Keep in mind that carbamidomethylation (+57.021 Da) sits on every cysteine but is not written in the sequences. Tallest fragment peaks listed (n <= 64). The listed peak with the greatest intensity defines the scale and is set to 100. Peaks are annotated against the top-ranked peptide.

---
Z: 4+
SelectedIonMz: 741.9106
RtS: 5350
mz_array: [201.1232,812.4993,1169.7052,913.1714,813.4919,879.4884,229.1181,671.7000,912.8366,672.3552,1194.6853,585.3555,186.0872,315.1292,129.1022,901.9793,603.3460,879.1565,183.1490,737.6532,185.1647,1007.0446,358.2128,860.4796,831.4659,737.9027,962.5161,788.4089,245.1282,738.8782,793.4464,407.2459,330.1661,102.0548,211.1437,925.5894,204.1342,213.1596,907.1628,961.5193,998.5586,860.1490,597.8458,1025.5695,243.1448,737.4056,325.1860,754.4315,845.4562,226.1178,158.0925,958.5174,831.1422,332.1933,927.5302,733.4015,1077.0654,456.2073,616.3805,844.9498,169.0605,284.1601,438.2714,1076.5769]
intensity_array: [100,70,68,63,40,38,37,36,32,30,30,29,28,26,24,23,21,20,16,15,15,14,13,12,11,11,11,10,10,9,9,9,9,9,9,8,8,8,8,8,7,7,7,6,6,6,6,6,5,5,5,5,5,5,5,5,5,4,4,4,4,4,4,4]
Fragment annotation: y2 +GK at 204.1342, y3 +Q at 332.1933, y6 +SAL at 603.3460, y8 +PL at 813.4919, y8++ at 407.2459, y9 +N at 927.5302, y10 +A at 998.5586, y12 +PV at 1194.6853, y12++ at 597.8458, y15++ +ANK at 754.4315, y19++ at 961.5193, y20++ +K at 1025.5695, y23+++ +TNI at 793.4464, y24+++ +I at 831.1422, y25+++ +S at 860.1490, y26+++ +G at 879.1565, y27+++ +T at 912.8366, b2 +DL at 229.1181, b3 +T at 330.1661, b21++ at 1076.5769, y1-H2O at 129.1022, b5-H2O at 456.2073, a2 at 201.1232, precursor-H2O++++ at 737.4056, precursor-NH3++++ at 737.6532, internal NPL at 325.1860, imm. E at 102.0548, precursor-NH3++++ isotope at 737.9027, y25+++ isotope at 860.4796, y26+++ isotope at 879.4884, y27+++ isotope at 913.1714
Peptide candidates:
- DLTGSITNIKGDEIANKPVANPLSALQGK (prob. 0.90)
PTMs: none; Calculated monoisotopic mass: 2963.5928 Da; Intensity explained: 53%; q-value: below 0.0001; Residues whose order the peaks leave open: D1-L2, T7-I9, G11-I14, A15-K17, P18-V19, P22-L23, S24-L26, G28-K29
Looks chimeric with: NAEPFLPVGTVIAR (2+), giving b2 at 186.0872, b3 at 315.1292, y6 at 616.3805, y8 at 812.4993, y9 at 925.5894, y11 at 1169.7052

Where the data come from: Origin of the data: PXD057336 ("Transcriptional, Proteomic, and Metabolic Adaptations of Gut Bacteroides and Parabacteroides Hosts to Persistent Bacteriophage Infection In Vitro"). Proteins were subjected to digestion with trypsin. Measured on Orbitrap Exploris 480 (HCD).